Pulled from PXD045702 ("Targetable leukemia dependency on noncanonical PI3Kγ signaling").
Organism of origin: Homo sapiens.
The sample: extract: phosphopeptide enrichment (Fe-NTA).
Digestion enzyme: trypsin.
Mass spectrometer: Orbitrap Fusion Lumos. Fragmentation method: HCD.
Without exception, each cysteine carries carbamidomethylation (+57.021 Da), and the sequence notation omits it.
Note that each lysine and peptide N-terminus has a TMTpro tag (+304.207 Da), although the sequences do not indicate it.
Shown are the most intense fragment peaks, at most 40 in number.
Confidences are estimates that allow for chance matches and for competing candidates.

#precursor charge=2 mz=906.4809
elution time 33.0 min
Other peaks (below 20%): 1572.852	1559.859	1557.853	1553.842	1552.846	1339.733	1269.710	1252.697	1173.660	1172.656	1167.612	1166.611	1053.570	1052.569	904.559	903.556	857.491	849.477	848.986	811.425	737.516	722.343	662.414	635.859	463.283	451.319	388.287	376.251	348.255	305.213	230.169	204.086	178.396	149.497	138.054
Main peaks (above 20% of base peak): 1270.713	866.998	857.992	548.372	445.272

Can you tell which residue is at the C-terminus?
K = lysine.

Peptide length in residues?
11 amino acid residues.

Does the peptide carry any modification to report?
Yes. Present: phosphorylation on S2.

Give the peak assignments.
451.319 y1; 548.372 y2; 662.414 y3; 903.556 y5; 1172.656 y8; 1269.710 y9; 376.251 b1; 445.272 b2-98; 811.425 b6-98; 1052.569 b8-98; 1166.611 b9-98; 348.255 a1; 857.491 precursor-98^2; 305.213 tag ion

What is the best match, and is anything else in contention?
#1 AS[Phospho]PPGDLQNPK (prob. 99%)

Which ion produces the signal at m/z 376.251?
The peak at m/z 376.251 belongs to b1, i.e. the first residue (A), charge 1+.

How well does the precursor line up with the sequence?
The m/z calculates to 906.4811, so the error is -0.2 ppm.

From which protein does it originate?
DNA fragmentation factor subunit alpha (DFFA, O00273), residues 314 to 324.